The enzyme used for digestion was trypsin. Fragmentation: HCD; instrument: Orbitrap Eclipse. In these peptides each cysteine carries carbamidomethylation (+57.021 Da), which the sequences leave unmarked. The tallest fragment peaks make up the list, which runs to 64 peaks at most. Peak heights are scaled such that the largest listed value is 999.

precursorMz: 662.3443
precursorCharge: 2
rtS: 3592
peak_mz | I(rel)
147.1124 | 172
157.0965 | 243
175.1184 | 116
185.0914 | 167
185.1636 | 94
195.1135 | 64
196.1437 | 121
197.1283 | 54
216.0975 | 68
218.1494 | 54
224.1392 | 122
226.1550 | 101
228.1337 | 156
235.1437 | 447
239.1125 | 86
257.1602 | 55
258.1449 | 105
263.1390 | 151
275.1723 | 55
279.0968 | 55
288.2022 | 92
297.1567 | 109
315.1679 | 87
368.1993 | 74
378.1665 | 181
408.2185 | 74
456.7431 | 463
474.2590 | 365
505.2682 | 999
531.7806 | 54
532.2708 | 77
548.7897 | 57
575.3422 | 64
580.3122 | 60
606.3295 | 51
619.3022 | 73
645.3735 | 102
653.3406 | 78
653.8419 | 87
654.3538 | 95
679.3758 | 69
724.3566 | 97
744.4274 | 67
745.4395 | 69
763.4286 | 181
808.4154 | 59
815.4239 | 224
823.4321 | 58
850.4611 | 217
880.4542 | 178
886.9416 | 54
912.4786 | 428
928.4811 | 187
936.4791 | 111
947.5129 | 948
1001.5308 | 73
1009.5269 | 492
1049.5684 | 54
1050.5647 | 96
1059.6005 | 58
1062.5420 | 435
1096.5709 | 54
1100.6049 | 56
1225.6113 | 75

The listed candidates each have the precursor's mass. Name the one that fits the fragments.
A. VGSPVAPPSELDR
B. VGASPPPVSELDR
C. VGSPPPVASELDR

B, which is VGASPPPVSELDR.

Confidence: confident, 99%
Peaks accounted for:
  157.0965 b2
  175.1184 y1
  216.0975 int. GAS
  228.1337 b3
  297.1567 b4-18
  315.1679 b4
  408.2185 y7(2+)
  456.7431 y8(2+)
  505.2682 y9(2+)
  532.2708 y4
  548.7897 y10(2+)
  606.3295 b7
  619.3022 y5
  653.3406 precursor-18(2+)
  653.8419 precursor-17(2+)
  815.4239 y7
  912.4786 y8
  1009.5269 y9
  1096.5709 y10